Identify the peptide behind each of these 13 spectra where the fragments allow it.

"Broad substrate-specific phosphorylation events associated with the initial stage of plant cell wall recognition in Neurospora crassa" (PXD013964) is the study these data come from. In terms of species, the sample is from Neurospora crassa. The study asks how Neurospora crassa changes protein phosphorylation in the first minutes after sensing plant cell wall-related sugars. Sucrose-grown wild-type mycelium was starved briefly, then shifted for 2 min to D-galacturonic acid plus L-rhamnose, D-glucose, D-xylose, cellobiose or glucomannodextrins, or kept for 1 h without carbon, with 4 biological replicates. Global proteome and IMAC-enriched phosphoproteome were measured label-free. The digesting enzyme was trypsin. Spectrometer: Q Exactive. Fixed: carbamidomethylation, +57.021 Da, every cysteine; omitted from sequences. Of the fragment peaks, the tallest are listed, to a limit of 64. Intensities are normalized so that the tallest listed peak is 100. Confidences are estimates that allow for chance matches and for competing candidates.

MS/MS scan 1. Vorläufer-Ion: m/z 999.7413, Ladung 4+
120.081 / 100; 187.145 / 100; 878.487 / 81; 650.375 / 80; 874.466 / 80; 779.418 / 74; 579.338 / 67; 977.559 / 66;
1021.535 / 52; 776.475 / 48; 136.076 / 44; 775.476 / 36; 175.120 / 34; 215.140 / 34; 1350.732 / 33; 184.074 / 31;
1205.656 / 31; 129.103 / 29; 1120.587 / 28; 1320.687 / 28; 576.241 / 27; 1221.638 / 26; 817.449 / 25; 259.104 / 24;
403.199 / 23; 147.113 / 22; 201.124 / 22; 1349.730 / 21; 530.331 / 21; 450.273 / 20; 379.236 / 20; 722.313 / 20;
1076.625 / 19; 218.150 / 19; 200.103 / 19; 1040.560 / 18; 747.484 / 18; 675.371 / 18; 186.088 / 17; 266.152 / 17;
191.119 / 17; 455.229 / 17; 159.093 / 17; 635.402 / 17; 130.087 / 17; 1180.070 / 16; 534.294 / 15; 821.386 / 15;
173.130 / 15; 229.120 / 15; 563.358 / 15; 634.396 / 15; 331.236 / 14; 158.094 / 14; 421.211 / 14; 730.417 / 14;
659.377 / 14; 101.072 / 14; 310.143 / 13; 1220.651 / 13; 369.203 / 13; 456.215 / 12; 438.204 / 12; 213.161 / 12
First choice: AFNNELGTSYAPFEYHGHEAPETVLVVFGSAEAQLAK at M+2
Estimated confidence: 0.90
Not ruled out: nothing close
Theoretical neutral mass: 3992.9221 Da | Cleavages seen: 12 of 36 | Source protein: assimilatory sulfite reductase (NADPH) (cys-2, Q7RZE3) | Species: Neurospora crassa | Observed mass: 3994.936 Da (M+2 peak)
Labelled peaks: {"120.081": "imm(F)", "874.466": "y9", "1021.535": "y10", "136.076": "imm(Y)", "129.103": "y1-H2O", "1120.587": "y11", "576.241": "b5", "817.449": "y8", "147.113": "y1", "201.124": "y2-NH3", "530.331": "y5", "722.313": "b19^3+", "218.150": "y2", "191.119": "a2", "130.087": "y1-NH3", "331.236": "y3", "730.417": "y7", "659.377": "y6", "101.072": "imm(Q)"}

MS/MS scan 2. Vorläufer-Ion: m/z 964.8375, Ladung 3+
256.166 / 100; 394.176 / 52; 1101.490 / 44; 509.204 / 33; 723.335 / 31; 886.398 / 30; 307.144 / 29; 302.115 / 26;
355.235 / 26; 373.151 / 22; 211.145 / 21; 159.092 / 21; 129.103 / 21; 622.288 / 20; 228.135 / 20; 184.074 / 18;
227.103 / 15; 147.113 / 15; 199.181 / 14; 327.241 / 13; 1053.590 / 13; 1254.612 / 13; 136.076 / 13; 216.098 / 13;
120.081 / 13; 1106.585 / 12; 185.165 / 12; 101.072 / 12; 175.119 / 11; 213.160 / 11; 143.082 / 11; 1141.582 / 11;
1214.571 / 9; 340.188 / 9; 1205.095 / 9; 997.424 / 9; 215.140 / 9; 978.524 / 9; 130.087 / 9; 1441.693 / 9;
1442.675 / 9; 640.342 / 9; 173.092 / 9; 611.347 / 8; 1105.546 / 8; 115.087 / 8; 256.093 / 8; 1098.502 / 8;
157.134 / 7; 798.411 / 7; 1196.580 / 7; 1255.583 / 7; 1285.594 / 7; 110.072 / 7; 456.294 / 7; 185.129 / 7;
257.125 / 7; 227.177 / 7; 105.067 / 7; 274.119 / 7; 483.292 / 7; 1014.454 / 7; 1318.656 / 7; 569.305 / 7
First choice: AAIVQQATNRPELLTAISQYTLDSCK at M+1
Estimated confidence: 0.99
Not ruled out: nothing close
Theoretical neutral mass: 2890.4859 Da | Cleavages seen: 17 of 25 | Source protein: U3 small nucleolar RNA-associated protein 10 (rbg-5, Q7RZM8) | Species: Neurospora crassa | Observed mass: 2891.491 Da (M+1 peak)
Labelled peaks: {"256.166": "b3", "394.176": "y3", "1101.490": "y9", "509.204": "y4", "723.335": "y6", "886.398": "y7", "307.144": "y2", "355.235": "b4", "129.103": "y1-H2O", "622.288": "y5", "228.135": "internal-VQ", "227.103": "internal-PE", "147.113": "y1", "199.181": "internal-LL-CO", "327.241": "a4", "1053.590": "b10", "136.076": "imm(Y)", "216.098": "internal-TN", "185.165": "internal-IV-CO", "101.072": "imm(Q)", "213.160": "internal-IV", "143.082": "b2", "1214.571": "y10", "340.188": "internal-PEL", "1205.095": "y21^2+", "997.424": "y8-NH3", "215.140": "internal-LT", "130.087": "y1-NH3", "640.342": "b12^2+", "173.092": "internal-AT", "611.347": "b6", "115.087": "a2", "157.134": "internal-AI-CO", "798.411": "y14-NH3^2+", "185.129": "internal-AI", "257.125": "internal-QQ", "227.177": "internal-LL", "483.292": "b5", "1014.454": "y8", "1318.656": "y23^2+"}

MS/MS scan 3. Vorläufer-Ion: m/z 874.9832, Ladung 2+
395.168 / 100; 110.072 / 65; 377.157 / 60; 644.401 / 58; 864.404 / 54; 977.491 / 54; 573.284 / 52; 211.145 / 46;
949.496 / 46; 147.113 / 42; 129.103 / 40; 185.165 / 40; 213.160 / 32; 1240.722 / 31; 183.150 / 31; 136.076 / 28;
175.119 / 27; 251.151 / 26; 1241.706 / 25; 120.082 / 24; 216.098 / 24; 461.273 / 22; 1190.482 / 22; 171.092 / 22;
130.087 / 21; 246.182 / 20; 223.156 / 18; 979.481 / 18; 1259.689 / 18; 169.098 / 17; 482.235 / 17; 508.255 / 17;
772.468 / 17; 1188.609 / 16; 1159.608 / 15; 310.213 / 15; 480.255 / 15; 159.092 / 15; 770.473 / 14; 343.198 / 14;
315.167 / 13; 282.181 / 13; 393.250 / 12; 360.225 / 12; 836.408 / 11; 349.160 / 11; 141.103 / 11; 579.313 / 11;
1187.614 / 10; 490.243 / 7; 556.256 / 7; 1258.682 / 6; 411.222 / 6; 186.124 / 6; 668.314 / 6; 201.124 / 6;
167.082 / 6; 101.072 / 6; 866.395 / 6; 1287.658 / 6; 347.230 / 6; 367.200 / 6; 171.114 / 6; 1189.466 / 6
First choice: RMAVDYQIPLVTNVK at M+2
Estimated confidence: 0.99
Not ruled out: nothing close
Theoretical neutral mass: 1745.9498 Da | Cleavages seen: 7 of 14 | Source protein: Multifunctional protein pyr-3 (pyr-3, Q7S8A6) | Species: Neurospora crassa | Observed mass: 1747.952 Da (M+2 peak)
Labelled peaks: {"864.404": "b7", "977.491": "b8", "573.284": "b5", "949.496": "a8", "147.113": "y1", "129.103": "y1-H2O", "136.076": "imm(Y)", "461.273": "y4", "130.087": "y1-NH3", "246.182": "y2", "310.213": "internal-PLV", "770.473": "y7", "343.198": "y3-NH3", "315.167": "internal-VTN", "360.225": "y3", "836.408": "a7", "556.256": "b5-NH3", "101.072": "imm(Q)"}

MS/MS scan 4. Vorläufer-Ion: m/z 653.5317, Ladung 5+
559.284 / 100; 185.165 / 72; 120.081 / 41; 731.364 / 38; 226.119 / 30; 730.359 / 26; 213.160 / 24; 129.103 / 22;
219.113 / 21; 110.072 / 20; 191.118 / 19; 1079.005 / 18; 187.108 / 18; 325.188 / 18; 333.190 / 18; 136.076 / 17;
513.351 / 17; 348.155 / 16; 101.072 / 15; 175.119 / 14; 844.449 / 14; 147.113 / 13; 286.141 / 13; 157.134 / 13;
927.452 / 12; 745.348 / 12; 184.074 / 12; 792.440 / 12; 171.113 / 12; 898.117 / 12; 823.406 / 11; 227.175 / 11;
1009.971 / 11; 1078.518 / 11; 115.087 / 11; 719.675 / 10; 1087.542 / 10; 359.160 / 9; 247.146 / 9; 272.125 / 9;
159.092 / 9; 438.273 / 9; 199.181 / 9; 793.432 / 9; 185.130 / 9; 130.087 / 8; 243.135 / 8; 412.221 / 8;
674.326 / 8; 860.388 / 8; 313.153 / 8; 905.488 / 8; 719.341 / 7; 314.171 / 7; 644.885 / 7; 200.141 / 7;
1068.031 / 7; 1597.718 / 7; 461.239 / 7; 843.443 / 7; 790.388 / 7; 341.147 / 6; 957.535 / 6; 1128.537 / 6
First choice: VLGDVSPQVLVHCAANRFPDKVDADPEGTR at M+1
Estimated confidence: 0.80
Not ruled out: VLGDVSPQVLVHCAAN[Deamidated]RFPDKVDADPEGTR, probability 0.05
The 1 Da shift has two readings: isotope or deamidation.
Source protein: NAD dependent epimerase/dehydratase (NCU01177, Q1K857) | Species: Neurospora crassa | Observed mass: 3262.622 Da (M+1 peak)
Labelled peaks under the best match: {"559.284": "y5", "185.165": "a2", "120.081": "imm(F)", "213.160": "b2", "110.072": "imm(H)", "325.188": "internal-PQV", "333.190": "y3", "101.072": "imm(Q)", "175.119": "y1", "286.141": "internal-LGD", "745.348": "y7", "898.117": "y24^3+", "1009.971": "y18^2+", "1078.518": "y19^2+", "719.675": "y19^3+ 13C", "1087.542": "y10", "359.160": "internal-GDVS", "272.125": "internal-GDV", "438.273": "internal-PQVL", "412.221": "internal-VSPQ", "860.388": "y8", "313.153": "internal-SPQ", "719.341": "y19^3+"}

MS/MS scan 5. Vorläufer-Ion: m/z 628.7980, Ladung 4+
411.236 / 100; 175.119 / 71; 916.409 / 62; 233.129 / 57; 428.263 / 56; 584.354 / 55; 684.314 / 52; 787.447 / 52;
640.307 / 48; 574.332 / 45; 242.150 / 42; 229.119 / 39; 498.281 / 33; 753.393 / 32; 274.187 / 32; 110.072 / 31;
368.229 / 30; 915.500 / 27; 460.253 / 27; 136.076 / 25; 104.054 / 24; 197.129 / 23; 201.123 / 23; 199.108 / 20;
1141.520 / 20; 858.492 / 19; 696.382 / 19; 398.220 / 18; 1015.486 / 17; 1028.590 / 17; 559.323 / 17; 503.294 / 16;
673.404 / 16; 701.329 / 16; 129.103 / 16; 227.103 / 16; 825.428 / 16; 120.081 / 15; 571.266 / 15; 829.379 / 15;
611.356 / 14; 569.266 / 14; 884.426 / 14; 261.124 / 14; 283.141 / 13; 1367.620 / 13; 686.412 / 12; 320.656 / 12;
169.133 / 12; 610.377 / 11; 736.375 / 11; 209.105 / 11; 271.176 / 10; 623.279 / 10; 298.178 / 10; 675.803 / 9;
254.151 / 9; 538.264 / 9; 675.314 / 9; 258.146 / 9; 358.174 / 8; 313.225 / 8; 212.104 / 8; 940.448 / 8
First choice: KNDPNAIMPYPESNDEHVGEVR at M+1
Estimated confidence: 0.99
Not ruled out: nothing close
Theoretical neutral mass: 2510.1496 Da | Cleavages seen: 14 of 21 | Source protein: N amino acid transport system protein (mtr, P38680) | Species: Neurospora crassa | Observed mass: 2511.163 Da (M+1 peak)
Labelled peaks: {"175.119": "y1", "684.314": "y12^2+", "640.307": "b6", "753.393": "b7", "274.187": "y2", "110.072": "imm(H)", "460.253": "y4", "136.076": "imm(Y)", "104.054": "imm(M)", "1141.520": "y10", "696.382": "y6", "559.323": "y5", "825.428": "y7", "571.266": "y10^2+", "569.266": "b5", "884.426": "b8", "283.141": "internal-PNA", "1367.620": "y12", "320.656": "b6^2+", "736.375": "b7-NH3", "623.279": "b6-NH3", "675.803": "y12-NH3^2+", "675.314": "y12-H2O^2+", "358.174": "b3", "940.448": "y8"}

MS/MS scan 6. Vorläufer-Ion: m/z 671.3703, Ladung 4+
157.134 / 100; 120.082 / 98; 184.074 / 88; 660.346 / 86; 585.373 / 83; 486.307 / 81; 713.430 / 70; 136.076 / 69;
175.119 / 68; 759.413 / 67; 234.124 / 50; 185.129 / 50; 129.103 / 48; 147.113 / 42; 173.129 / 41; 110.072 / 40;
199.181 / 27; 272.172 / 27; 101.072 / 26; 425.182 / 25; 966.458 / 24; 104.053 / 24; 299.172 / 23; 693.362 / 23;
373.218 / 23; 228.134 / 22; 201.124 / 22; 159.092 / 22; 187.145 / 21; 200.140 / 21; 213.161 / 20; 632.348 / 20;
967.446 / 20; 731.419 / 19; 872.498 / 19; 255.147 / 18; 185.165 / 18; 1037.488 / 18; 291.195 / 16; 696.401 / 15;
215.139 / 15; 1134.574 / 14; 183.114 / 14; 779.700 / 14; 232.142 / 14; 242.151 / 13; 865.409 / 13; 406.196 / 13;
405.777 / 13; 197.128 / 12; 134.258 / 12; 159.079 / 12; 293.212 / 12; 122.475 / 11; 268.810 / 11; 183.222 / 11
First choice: AINFYLEQHPSLLTDLLQVLTPR at M+1
Estimated confidence: 0.80
Not ruled out: AINFYLEQ[Deamidated]HPSLLTDLLQVLTPR, probability 0.05
The 1 Da shift has two readings: isotope or deamidation.
Source protein: Clathrin heavy chain (NCU02510, Q7SHV2) | Species: Neurospora crassa | Observed mass: 2681.452 Da (M+1 peak)
Labelled peaks under the best match: {"157.134": "a2", "120.082": "imm(F)", "585.373": "y5", "486.307": "y4", "713.430": "y6", "136.076": "imm(Y)", "175.119": "y1", "185.129": "b2", "173.129": "internal-SL-CO", "110.072": "imm(H)", "272.172": "y2", "101.072": "imm(Q)", "425.182": "internal-NFY", "299.172": "b3", "373.218": "y3", "228.134": "internal-IN", "201.124": "internal-SL", "187.145": "internal-LT-CO", "200.140": "internal-IN-CO", "213.161": "internal-VL", "255.147": "y2-NH3", "185.165": "internal-VL-CO", "696.401": "y6-NH3", "215.139": "internal-LT", "183.114": "internal-SL-H2O", "242.151": "internal-LQ", "406.196": "internal-YLE", "197.128": "internal-LT-H2O"}

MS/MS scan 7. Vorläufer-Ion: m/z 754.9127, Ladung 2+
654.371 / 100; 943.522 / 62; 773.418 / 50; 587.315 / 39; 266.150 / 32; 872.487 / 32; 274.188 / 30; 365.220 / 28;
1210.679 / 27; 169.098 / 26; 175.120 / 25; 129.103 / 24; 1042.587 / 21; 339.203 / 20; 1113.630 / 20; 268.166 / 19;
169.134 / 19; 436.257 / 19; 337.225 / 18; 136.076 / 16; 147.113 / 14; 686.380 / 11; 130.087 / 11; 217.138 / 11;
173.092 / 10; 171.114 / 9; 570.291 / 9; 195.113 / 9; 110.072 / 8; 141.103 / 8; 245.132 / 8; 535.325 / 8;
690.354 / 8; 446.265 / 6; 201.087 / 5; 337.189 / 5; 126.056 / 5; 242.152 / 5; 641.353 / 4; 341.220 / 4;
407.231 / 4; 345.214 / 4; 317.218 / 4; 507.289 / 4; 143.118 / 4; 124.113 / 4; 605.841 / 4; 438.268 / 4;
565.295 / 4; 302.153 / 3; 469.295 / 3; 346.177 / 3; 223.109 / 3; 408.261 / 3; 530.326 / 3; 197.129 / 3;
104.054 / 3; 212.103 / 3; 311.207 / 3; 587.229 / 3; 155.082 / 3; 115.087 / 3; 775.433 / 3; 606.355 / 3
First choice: AEPPAVAVSVPSEVR at M+1
Estimated confidence: 0.99
Not ruled out: nothing close
Theoretical neutral mass: 1506.8042 Da | Cleavages seen: 11 of 14 | Source protein: AMP-activated protein kinase glycogen-binding domain-containing protein (NCU03870, V5IM39) | Species: Neurospora crassa | Observed mass: 1507.811 Da (M+1 peak)
Labelled peaks: {"654.371": "y13^2+", "943.522": "y9", "773.418": "y7", "587.315": "y5", "266.150": "internal-PPA", "872.487": "y8", "274.188": "y2", "365.220": "internal-PPAV", "1210.679": "y12", "169.098": "internal-PA", "175.120": "y1", "1042.587": "y10", "339.203": "internal-PAVA", "1113.630": "y11", "268.166": "internal-PAV", "169.134": "internal-VP-CO", "436.257": "internal-PPAVA", "686.380": "y6", "173.092": "a2", "171.114": "internal-AV", "570.291": "y5-NH3", "195.113": "internal-PP", "141.103": "internal-PA-CO", "535.325": "internal-PPAVAV", "201.087": "b2", "242.152": "internal-AVA", "341.220": "internal-AVAV", "143.118": "internal-AV-CO", "605.841": "y12^2+", "438.268": "internal-PAVAV", "565.295": "b6", "197.129": "internal-VP"}

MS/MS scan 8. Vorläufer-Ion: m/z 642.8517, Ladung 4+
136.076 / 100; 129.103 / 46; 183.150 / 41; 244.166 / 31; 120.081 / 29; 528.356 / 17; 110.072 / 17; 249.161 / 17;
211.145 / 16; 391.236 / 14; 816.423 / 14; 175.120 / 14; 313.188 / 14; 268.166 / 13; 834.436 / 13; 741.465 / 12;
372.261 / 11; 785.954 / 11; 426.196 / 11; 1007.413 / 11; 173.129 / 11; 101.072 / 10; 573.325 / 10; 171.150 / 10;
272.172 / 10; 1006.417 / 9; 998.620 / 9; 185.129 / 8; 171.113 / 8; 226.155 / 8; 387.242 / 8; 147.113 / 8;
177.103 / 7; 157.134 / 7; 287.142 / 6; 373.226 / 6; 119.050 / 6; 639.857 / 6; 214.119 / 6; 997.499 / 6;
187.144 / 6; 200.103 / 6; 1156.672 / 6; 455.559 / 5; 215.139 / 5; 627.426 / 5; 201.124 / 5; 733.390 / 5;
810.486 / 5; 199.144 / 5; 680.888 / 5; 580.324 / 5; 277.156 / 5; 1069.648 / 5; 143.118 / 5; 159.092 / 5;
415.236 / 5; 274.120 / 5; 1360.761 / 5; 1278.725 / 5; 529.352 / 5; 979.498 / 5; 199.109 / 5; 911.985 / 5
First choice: KYVPTSGTYPLGFSASGINVGVKPK at M+1
Estimated confidence: 0.99
Not ruled out: nothing close
Theoretical neutral mass: 2566.3795 Da | Cleavages seen: 13 of 24 | Source protein: Arginine biosynthesis bifunctional protein ArgJ, mitochondrial (B9K17.150, A7UWD5) | Species: Neurospora crassa | Observed mass: 2567.378 Da (M+1 peak)
Labelled peaks: {"136.076": "imm(Y)", "129.103": "y1-H2O", "183.150": "internal-PL-CO", "244.166": "y2", "120.081": "imm(F)", "528.356": "y5", "211.145": "internal-PL", "391.236": "b3", "816.423": "b8-H2O", "268.166": "internal-PLG", "834.436": "b8", "741.465": "y7", "372.261": "y3", "785.954": "y16^2+", "171.113": "internal-LG", "226.155": "y2-H2O", "147.113": "y1", "373.226": "b3-H2O", "214.119": "internal-NV", "997.499": "b9", "1156.672": "y12", "627.426": "y6", "733.390": "b7", "680.888": "y14^2+", "1069.648": "y11", "143.118": "internal-LG-CO", "415.236": "internal-PLGF", "1360.761": "y14", "979.498": "b9-H2O", "199.109": "internal-PT"}

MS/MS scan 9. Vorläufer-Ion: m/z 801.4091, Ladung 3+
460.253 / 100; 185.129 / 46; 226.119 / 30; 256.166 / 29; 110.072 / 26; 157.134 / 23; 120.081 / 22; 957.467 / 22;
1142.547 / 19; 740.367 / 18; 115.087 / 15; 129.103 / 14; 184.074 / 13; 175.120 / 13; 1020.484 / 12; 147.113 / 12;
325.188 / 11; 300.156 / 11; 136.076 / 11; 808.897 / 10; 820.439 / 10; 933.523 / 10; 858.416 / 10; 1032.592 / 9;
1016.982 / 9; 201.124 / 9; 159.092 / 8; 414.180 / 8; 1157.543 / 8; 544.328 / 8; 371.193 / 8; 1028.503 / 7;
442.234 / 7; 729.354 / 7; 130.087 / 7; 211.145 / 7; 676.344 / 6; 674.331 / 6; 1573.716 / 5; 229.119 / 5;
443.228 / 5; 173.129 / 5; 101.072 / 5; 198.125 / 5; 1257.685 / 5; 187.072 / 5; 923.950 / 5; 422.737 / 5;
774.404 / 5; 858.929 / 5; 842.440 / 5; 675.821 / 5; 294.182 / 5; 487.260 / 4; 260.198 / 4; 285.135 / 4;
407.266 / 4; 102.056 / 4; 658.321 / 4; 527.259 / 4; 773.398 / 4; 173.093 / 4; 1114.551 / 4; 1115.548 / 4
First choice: LAAIDAMVHPFFDELRDPSTR at M+1
Estimated confidence: 0.99
Not ruled out: nothing close
Theoretical neutral mass: 2400.1896 Da | Cleavages seen: 10 of 20 | Source protein: Protein kinase gsk3 (prk-1, V5ILY7) | Species: Neurospora crassa | Observed mass: 2401.205 Da (M+1 peak)
Labelled peaks: {"460.253": "y4", "185.129": "b2", "256.166": "b3", "110.072": "imm(H)", "157.134": "a2", "120.081": "imm(F)", "740.367": "y12^2+", "175.120": "y1", "300.156": "internal-AID", "808.897": "y13^2+", "1016.982": "y17^2+", "201.124": "internal-ID-CO", "371.193": "internal-AAID", "229.119": "internal-ID", "443.228": "y4-NH3", "187.072": "internal-DA", "923.950": "y15^2+", "422.737": "y7^2+", "487.260": "y8^2+", "102.056": "imm(E)"}

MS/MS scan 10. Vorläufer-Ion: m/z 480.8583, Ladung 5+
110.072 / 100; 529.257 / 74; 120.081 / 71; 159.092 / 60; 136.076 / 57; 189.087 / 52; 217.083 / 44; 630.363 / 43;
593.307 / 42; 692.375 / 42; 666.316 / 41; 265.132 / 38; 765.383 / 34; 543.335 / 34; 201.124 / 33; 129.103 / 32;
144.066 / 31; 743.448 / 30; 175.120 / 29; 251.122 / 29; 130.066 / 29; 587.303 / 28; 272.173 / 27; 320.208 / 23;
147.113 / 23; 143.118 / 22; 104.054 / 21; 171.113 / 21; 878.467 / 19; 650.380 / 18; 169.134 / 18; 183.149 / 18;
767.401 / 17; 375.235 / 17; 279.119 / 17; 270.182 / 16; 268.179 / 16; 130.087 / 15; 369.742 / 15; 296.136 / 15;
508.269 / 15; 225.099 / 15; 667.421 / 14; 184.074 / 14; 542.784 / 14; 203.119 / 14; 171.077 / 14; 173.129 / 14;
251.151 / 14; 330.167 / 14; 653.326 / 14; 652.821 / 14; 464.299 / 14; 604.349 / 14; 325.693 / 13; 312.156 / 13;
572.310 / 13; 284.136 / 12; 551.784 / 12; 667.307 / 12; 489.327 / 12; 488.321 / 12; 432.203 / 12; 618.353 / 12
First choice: KRPVWVTDLMASHLVHPCPR at M+1
Estimated confidence: 0.99
Not ruled out: nothing close
Theoretical neutral mass: 2398.2514 Da | Cleavages seen: 11 of 19 | Source protein: SPX domain-containing protein (NCU01745, Q1K5R9) | Species: Neurospora crassa | Observed mass: 2399.255 Da (M+1 peak)
Labelled peaks: {"110.072": "imm(H)", "529.257": "y4", "159.092": "imm(W)", "666.316": "y5", "265.132": "y4^2+", "765.383": "y6", "175.120": "y1", "587.303": "y10^2+", "272.173": "y2", "104.054": "imm(M)", "878.467": "y7", "650.380": "b5-NH3", "268.179": "b2-NH3", "296.136": "internal-ASH", "508.269": "y8^2+", "542.784": "y9-H2O^2+", "330.167": "internal-TDL", "653.326": "y11^2+ 13C", "652.821": "y11^2+", "464.299": "b4-NH3", "325.693": "b5-NH3^2+", "312.156": "internal-TDL-H2O", "551.784": "y9^2+", "432.203": "y3"}

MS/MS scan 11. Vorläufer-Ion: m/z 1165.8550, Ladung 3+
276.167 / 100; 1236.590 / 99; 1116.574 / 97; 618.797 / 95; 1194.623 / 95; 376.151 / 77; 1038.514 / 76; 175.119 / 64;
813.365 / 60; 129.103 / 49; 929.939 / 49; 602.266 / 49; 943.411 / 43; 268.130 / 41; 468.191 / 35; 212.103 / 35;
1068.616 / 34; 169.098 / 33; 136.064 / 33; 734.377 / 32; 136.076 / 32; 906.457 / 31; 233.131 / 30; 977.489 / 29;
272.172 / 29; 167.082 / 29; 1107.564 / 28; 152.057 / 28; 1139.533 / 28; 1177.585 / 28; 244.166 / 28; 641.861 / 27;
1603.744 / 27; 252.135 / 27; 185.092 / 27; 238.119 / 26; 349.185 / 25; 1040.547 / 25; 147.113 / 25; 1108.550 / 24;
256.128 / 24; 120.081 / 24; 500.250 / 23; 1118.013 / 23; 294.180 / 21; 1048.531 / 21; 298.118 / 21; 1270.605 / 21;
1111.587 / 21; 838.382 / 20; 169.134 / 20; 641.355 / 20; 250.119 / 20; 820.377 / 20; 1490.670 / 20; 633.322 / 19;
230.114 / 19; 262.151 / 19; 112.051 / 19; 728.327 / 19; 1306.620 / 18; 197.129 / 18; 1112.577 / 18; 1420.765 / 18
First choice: SMPST[Phospho]PATTPPGSTIQSMQNYPPVSQSYESSR at M+2
Estimated confidence: 0.30
Not ruled out: S[Phospho]MPSTPATTPPGSTIQSMQNYPPVSQSYESSR at M+2, probability 0.20; SMPSTPATT[Phospho]PPGSTIQSMQNYPPVSQSYESSR at M+2, probability 0.15; SMPS[Phospho]TPATTPPGSTIQSMQNYPPVSQSYESSR at M+2, probability 0.15
The fragments leave the site open.
Observed mass: 3494.543 Da (M+2 peak)
Labelled peaks under the best match: {"1236.590": "y11", "618.797": "y11^2+", "175.119": "y1", "943.411": "y8", "136.076": "imm(Y)", "1139.533": "y10", "252.135": "internal-PPG", "349.185": "y3", "294.180": "internal-PPV", "298.118": "b3-H2O", "262.151": "y2", "728.327": "y6"}

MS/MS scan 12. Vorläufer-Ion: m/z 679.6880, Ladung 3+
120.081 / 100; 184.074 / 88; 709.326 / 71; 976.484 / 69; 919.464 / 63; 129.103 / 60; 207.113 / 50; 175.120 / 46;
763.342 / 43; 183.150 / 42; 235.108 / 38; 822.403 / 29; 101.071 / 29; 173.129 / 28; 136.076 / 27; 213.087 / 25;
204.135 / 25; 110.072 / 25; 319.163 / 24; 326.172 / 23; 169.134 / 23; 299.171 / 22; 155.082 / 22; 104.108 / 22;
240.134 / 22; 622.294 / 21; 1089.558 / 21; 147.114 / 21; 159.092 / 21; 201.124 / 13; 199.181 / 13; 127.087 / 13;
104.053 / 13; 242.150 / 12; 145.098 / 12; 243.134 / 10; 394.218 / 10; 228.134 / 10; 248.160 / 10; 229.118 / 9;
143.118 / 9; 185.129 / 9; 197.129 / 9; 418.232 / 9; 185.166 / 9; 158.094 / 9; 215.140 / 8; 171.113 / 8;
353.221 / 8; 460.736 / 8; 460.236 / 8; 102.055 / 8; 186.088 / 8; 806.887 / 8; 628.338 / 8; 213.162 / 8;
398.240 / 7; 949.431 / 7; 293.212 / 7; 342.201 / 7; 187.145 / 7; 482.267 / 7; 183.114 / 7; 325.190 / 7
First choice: SFLQGLVAMLGPLSNGFER at M+1
Estimated confidence: 0.70
Not ruled out: SFLQ[Deamidated]GLVAMLGPLSNGFER, probability 0.20
The 1 Da shift has two readings: isotope or deamidation.
Source protein: Uncharacterized protein (NCU01766, V5INI4) | Species: Neurospora crassa | Observed mass: 2036.042 Da (M+1 peak)
Labelled peaks under the best match: {"120.081": "imm(F)", "709.326": "y6", "976.484": "y9", "919.464": "y8", "207.113": "a2", "175.120": "y1", "235.108": "b2", "822.403": "y7", "101.071": "imm(Q)", "299.171": "internal-LQG", "622.294": "y5", "1089.558": "y10", "104.053": "imm(M)", "158.094": "y1-NH3", "460.736": "y8^2+ 13C", "460.236": "y8^2+", "102.055": "imm(E)", "628.338": "b6-H2O", "398.240": "internal-QGLV"}

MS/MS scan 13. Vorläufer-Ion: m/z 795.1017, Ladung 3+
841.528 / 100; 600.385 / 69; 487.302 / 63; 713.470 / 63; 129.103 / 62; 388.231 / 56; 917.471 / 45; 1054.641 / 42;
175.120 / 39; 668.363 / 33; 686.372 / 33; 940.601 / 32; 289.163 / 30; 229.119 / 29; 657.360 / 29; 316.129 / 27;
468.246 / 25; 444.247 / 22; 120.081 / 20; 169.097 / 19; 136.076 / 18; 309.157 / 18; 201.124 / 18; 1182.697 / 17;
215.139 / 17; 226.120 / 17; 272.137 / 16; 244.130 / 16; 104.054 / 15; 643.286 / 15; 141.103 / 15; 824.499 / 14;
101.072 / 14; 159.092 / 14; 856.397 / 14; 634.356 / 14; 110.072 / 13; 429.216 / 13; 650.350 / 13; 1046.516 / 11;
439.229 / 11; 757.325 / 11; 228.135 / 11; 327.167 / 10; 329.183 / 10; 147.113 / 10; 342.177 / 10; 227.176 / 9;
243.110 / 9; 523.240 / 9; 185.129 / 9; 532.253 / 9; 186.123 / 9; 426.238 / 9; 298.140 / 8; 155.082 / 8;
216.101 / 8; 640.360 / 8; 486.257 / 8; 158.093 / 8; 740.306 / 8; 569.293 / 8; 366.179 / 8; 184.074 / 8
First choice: ELKDTVPAGTGMQNVQLLVVNR at M+1
Estimated confidence: 0.99
Not ruled out: nothing close
Theoretical neutral mass: 2381.2737 Da | Cleavages seen: 12 of 21 | Source protein: Alpha-aminoadipate reductase (lys-3, Q1K933) | Species: Neurospora crassa | Observed mass: 2382.283 Da (M+1 peak)
Labelled peaks: {"841.528": "y7", "600.385": "y5", "487.302": "y4", "713.470": "y6", "388.231": "y3", "1054.641": "y9", "175.120": "y1", "668.363": "b6-H2O", "686.372": "b6", "940.601": "y8", "289.163": "y2", "468.246": "b4-H2O", "444.247": "internal-KDTV", "169.097": "internal-PA", "201.124": "internal-TV", "1182.697": "y10", "215.139": "a2", "226.120": "internal-PAG", "272.137": "y2-NH3", "244.130": "internal-KD", "104.054": "imm(M)", "141.103": "internal-PA-CO", "824.499": "y7-NH3", "101.072": "imm(Q)", "228.135": "internal-VQ", "327.167": "internal-PAGT", "342.177": "internal-QNV", "227.176": "internal-LL", "243.110": "internal-QN", "486.257": "b4", "158.093": "y1-NH3", "569.293": "b5-H2O"}